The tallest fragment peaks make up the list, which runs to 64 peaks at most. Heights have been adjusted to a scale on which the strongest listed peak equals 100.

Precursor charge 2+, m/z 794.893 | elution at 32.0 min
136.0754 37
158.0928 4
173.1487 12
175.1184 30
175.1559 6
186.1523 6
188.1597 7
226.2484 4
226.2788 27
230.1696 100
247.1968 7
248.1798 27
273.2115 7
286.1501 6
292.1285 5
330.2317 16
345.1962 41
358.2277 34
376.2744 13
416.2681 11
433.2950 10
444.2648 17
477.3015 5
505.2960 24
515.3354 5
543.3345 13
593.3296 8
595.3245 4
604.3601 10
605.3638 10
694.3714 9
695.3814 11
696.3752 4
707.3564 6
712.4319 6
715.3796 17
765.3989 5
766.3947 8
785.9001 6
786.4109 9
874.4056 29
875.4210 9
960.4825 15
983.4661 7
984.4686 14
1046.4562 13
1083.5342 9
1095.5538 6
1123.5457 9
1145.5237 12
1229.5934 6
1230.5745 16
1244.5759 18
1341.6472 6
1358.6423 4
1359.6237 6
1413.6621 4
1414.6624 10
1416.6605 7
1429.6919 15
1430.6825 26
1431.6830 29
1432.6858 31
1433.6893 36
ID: (+229.16)-DVVGDTSGYYQR
ID confidence: almost certain
Modified residues: a TMT 6/10/11-plex tag on the N-terminus | Elemental formula: C66[13C]4H106N17[15N]O24 | Theoretical neutral mass: 1587.7732 Da | Explained intensity: 42% | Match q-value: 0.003 | Source protein: Annexin A5 (ANXA5, P08758) | Location: 140-151 | Species: Homo sapiens | Measured neutral mass: 1587.771 Da | Specificity: one end was not made by the enzyme
Labelled peaks: 175.1184 is y1, 874.4056 is y7, 1046.4562 is y9, 1145.5237 is y10, 1244.5759 is y11, 345.1962 is b1, 444.2648 is b2, 543.3345 is b3, 715.3796 is b5, 960.4825 is b8, 1123.5457 is b9, 1414.6624 is b11, 158.0928 is y1-NH3, 286.1501 is y2-NH3, 416.2681 is a2, 515.3354 is a3, 1095.5538 is a9, 136.0754 is imm. Y, 230.1696 is tag ion

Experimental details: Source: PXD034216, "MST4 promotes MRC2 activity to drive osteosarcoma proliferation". The sample was taken from Homo sapiens. The digest was prepared with trypsin. Note that the data were acquired on Orbitrap Fusion with HCD fragmentation.